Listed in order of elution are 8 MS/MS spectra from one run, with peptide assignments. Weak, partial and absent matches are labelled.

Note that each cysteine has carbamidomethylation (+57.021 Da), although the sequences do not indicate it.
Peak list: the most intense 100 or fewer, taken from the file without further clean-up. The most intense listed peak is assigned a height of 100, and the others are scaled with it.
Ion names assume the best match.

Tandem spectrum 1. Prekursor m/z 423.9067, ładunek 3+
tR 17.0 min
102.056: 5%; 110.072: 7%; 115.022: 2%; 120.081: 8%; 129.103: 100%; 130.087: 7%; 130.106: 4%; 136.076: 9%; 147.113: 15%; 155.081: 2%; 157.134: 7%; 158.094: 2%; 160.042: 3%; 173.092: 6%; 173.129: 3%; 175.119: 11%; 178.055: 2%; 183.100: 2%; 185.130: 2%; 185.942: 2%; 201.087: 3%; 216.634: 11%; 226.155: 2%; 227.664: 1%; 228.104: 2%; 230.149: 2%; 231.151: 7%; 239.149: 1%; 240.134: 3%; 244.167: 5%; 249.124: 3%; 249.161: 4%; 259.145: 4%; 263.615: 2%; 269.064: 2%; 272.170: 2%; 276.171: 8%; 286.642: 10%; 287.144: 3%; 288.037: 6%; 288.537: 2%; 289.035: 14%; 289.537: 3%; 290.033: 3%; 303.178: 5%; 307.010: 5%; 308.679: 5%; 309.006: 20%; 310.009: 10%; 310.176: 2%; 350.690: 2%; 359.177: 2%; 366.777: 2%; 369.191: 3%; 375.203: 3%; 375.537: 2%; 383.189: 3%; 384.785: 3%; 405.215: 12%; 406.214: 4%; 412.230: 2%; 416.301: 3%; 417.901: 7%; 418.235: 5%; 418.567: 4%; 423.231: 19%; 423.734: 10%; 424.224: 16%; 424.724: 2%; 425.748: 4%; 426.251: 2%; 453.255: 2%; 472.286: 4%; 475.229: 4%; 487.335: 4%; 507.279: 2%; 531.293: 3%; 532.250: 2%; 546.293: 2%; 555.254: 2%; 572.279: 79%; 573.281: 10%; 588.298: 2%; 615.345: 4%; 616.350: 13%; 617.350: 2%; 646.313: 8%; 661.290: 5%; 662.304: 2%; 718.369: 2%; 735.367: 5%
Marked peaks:
imm(E): 102.056
imm(H): 110.072
b2-H2O^2+: 120.081
y1-H2O: 129.103
y1-NH3: 130.087
y1-H2O 13C: 130.106
imm(Y): 136.076
y1: 147.113
b2-H2O: 239.149
b2-NH3: 240.134
y4^2+: 244.167
b4^2+: 259.145
b6-H2O^2+: 383.189
y3: 416.301
precursor-H2O^3+: 417.901
precursor-H2O^3+ 13C: 418.235
precursor-H2O^3+ 13C2: 418.567
y7^2+: 425.748
y7^2+ 13C: 426.251
y4: 487.335
y8^2+: 507.279
b5: 646.313
Best candidate: QKYPEHAIRK 0.85; or none of these 0.15
Bond coverage: 7 of 9; Species: Mus musculus

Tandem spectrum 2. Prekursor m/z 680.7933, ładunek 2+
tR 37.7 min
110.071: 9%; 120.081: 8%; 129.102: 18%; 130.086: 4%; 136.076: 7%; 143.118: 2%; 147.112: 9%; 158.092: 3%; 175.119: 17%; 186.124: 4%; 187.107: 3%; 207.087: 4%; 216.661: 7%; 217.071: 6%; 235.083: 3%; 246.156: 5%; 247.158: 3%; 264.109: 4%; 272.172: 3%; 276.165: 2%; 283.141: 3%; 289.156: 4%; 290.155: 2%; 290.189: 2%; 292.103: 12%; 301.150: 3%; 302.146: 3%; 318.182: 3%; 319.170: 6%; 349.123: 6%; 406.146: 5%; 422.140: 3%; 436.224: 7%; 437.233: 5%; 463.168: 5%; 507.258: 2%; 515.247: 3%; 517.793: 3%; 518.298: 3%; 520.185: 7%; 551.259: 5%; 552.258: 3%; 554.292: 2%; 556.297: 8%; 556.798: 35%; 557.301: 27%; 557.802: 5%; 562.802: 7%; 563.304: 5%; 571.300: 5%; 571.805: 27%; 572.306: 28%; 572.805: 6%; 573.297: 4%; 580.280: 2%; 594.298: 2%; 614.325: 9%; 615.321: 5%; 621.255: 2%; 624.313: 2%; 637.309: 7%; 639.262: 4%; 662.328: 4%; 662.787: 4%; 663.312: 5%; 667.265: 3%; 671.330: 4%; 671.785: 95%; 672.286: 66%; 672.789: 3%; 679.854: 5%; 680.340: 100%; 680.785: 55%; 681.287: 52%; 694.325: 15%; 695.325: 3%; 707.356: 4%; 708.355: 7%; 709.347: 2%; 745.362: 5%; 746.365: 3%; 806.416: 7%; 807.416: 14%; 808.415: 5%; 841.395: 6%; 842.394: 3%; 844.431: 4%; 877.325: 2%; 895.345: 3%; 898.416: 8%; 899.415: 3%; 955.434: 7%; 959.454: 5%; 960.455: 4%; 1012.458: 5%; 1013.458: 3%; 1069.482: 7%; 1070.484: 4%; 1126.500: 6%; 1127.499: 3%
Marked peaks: none made
Best candidate: unknown

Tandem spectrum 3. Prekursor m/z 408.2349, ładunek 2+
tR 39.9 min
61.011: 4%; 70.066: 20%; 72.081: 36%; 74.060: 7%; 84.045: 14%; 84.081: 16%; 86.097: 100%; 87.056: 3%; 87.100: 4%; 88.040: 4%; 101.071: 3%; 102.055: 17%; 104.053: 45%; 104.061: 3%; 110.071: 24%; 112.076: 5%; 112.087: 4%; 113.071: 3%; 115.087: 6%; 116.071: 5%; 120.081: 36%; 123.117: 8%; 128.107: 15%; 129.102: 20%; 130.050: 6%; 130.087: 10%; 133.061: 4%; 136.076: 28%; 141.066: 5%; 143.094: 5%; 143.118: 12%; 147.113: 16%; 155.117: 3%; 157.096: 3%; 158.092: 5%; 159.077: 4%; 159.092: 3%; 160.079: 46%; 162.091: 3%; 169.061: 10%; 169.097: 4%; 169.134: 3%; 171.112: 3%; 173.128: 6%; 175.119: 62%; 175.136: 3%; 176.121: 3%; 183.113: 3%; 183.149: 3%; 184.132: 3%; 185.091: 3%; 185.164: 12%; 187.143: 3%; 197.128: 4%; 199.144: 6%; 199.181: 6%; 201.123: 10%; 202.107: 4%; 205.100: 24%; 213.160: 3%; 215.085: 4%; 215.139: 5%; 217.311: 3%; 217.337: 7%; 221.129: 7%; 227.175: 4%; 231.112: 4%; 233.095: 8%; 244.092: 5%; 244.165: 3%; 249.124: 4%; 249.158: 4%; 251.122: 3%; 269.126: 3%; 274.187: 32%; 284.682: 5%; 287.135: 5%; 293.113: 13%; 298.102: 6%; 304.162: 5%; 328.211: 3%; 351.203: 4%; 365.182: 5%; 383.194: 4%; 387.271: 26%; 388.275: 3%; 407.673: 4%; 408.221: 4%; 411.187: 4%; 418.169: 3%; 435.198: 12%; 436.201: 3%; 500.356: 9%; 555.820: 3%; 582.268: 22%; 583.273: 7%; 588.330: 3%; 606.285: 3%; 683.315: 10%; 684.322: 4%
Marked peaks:
imm(V): 72.081
imm(E-H2O): 84.045
imm(L/I): 86.097
imm(L/I) 13C: 87.100
a1: 102.055
imm(R-NH3): 112.087
y1-NH3: 158.092
a2: 159.077
b2-H2O: 169.061
y1: 175.119
y1 13C: 176.121
y2: 274.187
b3-H2O: 298.102
y3: 387.271
y3 13C: 388.275
b4-H2O: 411.187
y4: 500.356
Best candidate: EGELLVR 0.45; or none of these 0.55

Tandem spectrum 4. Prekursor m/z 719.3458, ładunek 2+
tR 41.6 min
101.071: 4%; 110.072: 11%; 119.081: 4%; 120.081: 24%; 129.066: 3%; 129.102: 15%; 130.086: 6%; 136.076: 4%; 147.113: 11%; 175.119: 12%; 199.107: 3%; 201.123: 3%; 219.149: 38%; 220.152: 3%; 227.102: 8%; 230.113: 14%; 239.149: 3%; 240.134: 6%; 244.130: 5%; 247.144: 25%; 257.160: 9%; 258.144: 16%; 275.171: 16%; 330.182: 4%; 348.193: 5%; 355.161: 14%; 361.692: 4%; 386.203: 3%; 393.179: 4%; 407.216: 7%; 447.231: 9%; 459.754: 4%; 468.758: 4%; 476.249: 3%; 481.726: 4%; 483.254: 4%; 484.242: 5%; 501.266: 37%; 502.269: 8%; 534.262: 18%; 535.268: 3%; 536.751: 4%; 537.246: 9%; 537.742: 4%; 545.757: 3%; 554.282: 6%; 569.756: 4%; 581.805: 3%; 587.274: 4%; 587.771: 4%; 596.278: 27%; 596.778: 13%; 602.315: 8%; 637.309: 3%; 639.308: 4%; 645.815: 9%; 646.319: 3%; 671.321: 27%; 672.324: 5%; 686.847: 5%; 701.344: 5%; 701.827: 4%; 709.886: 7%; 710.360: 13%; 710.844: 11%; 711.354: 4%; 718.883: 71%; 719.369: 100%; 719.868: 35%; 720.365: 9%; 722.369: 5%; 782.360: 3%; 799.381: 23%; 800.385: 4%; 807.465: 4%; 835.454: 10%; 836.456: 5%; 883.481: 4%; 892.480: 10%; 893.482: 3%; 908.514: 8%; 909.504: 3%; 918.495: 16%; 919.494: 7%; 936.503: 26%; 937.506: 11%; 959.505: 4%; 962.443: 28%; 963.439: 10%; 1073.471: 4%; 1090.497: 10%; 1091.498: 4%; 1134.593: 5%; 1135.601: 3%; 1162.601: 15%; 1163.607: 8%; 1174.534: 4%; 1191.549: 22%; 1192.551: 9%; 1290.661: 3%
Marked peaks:
a1: 101.071
imm(H): 110.072
y1: 175.119
b2-H2O: 239.149
b2-NH3: 240.134
b2: 257.160
b3: 386.203
b4: 483.254
y4-NH3: 537.246
Best candidate: QKEPAGESGQHNR 0.55; or none of these 0.45

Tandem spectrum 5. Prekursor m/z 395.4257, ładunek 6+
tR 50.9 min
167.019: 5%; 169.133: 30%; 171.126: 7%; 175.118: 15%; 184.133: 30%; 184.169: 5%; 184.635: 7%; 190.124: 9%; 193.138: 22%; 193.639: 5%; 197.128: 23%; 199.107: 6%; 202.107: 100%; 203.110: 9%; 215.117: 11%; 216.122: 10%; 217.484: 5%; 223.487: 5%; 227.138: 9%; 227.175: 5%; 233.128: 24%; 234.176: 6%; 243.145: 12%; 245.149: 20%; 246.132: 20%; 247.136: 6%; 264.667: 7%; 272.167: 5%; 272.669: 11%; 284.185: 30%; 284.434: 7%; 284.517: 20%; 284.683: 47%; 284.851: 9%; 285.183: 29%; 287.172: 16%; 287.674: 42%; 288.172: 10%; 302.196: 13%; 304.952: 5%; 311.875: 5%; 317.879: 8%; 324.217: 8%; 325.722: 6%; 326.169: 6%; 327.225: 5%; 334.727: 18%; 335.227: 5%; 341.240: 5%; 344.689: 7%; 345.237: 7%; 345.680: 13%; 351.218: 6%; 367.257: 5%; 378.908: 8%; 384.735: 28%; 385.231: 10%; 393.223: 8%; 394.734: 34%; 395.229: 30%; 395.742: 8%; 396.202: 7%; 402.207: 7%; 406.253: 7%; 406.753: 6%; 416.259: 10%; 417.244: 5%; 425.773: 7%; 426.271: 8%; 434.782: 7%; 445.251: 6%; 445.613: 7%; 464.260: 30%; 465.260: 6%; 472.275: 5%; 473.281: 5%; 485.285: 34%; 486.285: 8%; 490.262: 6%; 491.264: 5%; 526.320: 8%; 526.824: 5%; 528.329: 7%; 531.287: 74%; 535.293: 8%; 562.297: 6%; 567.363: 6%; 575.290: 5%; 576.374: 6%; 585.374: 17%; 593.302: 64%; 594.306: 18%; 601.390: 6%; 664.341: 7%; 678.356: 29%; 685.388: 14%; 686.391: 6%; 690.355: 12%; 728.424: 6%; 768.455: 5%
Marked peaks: none made
Best candidate: none found

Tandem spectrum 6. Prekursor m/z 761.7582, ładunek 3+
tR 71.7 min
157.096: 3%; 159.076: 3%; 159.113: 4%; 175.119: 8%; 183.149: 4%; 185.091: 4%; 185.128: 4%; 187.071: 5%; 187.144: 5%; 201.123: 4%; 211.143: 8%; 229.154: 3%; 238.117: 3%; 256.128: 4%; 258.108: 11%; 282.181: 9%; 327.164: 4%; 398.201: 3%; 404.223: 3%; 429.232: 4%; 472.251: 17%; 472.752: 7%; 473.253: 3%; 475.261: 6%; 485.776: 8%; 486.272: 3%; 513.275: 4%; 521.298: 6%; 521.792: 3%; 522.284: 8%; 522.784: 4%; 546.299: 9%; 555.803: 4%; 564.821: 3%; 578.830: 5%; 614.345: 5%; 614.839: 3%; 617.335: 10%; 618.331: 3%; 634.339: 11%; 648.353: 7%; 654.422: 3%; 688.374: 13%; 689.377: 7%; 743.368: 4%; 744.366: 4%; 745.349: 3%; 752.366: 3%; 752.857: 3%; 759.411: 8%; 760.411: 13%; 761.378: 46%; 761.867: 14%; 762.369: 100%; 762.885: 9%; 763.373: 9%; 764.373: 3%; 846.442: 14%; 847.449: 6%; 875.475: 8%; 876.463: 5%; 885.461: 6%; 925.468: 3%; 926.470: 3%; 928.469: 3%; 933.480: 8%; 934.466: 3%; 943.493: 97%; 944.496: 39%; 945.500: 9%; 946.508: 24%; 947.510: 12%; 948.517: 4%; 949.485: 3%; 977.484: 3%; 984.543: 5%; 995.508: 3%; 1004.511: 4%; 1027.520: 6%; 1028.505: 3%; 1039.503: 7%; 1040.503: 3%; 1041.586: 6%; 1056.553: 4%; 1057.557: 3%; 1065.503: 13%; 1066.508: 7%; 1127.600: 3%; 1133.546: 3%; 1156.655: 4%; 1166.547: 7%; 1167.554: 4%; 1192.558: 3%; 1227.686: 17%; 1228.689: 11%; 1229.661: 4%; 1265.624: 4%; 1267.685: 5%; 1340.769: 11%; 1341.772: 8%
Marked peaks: none made
Best candidate: not identified

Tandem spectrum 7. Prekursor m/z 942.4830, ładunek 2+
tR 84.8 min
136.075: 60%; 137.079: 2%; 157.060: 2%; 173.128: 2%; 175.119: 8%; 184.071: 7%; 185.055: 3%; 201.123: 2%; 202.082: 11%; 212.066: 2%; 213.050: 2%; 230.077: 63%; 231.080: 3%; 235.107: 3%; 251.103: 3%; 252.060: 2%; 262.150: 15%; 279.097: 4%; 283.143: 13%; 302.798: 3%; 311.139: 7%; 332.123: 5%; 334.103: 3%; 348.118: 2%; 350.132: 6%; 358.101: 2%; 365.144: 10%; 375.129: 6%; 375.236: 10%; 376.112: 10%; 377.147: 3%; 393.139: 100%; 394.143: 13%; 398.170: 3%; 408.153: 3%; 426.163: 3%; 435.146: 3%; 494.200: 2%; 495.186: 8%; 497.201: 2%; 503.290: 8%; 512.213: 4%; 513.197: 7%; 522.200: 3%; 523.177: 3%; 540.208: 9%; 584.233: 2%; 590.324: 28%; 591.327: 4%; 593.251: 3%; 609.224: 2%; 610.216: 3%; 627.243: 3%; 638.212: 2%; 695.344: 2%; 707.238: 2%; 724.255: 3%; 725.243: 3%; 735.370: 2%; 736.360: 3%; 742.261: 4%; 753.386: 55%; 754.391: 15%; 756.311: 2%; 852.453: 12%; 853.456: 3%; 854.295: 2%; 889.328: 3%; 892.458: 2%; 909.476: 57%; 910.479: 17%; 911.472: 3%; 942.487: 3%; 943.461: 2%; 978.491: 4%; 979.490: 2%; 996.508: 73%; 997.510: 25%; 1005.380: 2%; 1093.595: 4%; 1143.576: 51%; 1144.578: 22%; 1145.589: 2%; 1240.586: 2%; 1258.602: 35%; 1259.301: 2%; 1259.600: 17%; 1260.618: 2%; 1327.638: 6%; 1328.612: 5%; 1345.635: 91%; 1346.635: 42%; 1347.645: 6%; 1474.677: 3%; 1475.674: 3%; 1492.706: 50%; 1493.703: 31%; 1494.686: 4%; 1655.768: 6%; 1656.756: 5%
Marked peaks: none made
Best candidate: unidentified

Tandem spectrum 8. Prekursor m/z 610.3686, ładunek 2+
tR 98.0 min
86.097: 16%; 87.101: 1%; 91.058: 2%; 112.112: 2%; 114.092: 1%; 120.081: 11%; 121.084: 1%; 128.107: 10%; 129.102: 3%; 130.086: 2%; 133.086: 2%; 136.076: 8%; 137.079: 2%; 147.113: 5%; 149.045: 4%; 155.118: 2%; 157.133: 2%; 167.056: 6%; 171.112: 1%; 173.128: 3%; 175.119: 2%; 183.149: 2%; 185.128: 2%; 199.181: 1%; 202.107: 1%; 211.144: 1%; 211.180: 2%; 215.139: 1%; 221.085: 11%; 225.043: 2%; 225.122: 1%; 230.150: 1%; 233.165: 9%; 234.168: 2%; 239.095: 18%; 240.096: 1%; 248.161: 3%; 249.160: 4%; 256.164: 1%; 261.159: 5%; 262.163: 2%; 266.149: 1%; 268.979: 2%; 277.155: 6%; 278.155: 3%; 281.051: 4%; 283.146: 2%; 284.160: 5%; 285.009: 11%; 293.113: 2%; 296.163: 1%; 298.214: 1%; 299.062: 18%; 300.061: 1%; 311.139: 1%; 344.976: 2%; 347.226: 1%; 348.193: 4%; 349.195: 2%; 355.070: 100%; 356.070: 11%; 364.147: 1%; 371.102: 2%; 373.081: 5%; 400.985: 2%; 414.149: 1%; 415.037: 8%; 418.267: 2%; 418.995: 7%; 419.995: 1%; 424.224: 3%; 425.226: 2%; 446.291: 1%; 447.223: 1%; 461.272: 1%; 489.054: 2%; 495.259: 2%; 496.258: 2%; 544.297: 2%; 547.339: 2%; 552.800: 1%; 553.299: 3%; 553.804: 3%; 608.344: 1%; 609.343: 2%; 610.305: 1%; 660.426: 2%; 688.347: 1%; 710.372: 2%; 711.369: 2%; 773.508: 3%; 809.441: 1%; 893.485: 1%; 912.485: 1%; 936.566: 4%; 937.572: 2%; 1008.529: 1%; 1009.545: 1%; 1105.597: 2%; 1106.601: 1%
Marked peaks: none made
Best candidate: no reliable match

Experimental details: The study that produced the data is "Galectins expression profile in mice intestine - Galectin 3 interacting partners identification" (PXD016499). This sample is of Mus musculus origin. The proteins were cleaved with trypsin. Dissociation method: HCD.